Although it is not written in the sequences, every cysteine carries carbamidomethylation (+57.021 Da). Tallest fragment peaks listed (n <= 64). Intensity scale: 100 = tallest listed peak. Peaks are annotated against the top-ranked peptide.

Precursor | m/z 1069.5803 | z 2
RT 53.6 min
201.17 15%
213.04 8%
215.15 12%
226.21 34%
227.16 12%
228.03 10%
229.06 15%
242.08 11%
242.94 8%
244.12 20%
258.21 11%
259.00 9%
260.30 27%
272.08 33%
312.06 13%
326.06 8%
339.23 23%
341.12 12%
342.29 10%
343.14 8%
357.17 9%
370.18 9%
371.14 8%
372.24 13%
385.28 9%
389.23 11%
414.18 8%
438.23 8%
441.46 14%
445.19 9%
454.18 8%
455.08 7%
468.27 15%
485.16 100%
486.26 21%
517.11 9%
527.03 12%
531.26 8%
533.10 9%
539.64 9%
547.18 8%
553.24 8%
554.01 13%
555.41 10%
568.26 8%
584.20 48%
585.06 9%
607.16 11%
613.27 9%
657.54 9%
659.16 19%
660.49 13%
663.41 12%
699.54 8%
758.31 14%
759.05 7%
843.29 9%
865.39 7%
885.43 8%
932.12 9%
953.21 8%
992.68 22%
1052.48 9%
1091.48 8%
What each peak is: 242.08 -> y(2)-H2O, 260.30 -> y(2), 326.06 -> b(2)-NH3, 370.18 -> y(3)-H2O, 438.23 -> b(3)-H2O, 468.27 -> y(4)-NH3, 485.16 -> y(4), 486.26 -> y(4) 13C, 568.26 -> b(4)-NH3, 584.20 -> y(5), 699.54 -> y(6), 843.29 -> b(6), 953.21 -> b(7)-H2O
Best candidate: RWLEEEQIEILDVPQLK
Conf.: confident, 99%
Other candidates: none in contention
PTMs: none
Calculated mass: 2137.1419 Da
Explained intensity: 32%
Cleavages seen: 5 of 16
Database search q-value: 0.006
Neutral mass: 2137.146 Da
Residues the ladder does not order: R1-E6, Q7-L11, P14-Q15, L16-K17

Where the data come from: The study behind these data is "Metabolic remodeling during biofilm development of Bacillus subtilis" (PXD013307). Sample origin: Bacillus subtilis subsp. subtilis NCIB 3610 = ATCC 6051 = DSM 10. Experimental condition: strain: NCIB 3610; material: pellicle biofilm cells; time: 32 h. Protease used: trypsin. Ions fragmented via HCD. Expect fragment mass errors of up to 0.5 m/z.